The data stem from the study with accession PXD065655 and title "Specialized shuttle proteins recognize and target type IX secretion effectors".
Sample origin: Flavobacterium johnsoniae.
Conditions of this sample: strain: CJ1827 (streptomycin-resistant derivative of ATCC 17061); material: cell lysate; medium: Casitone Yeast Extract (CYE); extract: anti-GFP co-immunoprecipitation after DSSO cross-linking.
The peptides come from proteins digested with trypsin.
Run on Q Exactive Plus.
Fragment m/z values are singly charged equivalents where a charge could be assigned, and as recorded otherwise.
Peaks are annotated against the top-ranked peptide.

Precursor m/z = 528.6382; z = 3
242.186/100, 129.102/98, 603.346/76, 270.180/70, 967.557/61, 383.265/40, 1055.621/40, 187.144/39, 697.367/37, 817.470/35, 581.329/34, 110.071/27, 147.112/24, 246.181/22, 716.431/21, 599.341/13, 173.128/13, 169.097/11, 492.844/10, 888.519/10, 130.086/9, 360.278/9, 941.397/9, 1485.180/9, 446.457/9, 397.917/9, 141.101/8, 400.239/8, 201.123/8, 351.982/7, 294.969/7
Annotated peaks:
y1 +K 147.11
y2 +V 246.18
y6 603.35
y7 +I 716.43
y8 +T 817.47
y9 +A 888.52
b2 +(+57.02)-VI 270.18
b3 +L 383.27
b5 +SE 599.34
y1-NH3 130.09
y8-H2O²⁺ 400.24
y10-H2O 967.56
b5-H2O 581.33
a1 129.10
a2 242.19
internal PA-CO 141.10
internal PA 169.10
internal LS-CO 173.13
internal LS 201.12
Best hit: (+57.02)-VILSEPATITNAAVK
Reliability: likely, 75%
Precursor neutral mass: 1582.893 Da